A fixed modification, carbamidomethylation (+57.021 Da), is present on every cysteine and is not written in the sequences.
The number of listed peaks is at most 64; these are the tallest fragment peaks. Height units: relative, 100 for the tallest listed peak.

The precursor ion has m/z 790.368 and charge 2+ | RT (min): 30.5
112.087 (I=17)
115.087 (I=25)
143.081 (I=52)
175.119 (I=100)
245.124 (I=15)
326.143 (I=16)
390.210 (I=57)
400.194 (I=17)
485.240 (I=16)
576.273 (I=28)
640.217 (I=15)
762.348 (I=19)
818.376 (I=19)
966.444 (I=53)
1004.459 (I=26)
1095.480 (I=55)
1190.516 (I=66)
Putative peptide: AAADREGFWGEQSR
Match confidence: 99%
Molecular formula: C67H98N22O23 | Explained intensity: 92% | Cleavages seen: 7 of 13 | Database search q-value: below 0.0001 | Neutral mass: 1578.721 Da | Order not shown by the fragments: A3-R5, G7-F8, G10-E11, Q12-S13
Fragment ions: 175.119 [y1], 1190.516 [b11], 390.210 [y3], 1095.480 [y9], 966.444 [y8], 143.081 [b2], 576.273 [y5], 1004.459 [b9], 115.087 [a2], 818.376 [b8], 762.348 [y6], 112.087 [imm R-NH3], 485.240 [b5], 245.124 [y2-NH3]

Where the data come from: Source organism: Microbacterium sp. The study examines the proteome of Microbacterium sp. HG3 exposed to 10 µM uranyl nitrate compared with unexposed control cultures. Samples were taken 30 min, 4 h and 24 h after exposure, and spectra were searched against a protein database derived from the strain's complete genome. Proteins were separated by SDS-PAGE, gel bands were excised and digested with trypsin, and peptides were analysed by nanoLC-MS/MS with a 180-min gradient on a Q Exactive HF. Sample details: strain: HG3. The proteins underwent trypsin digestion. Instrument | Q Exactive HF.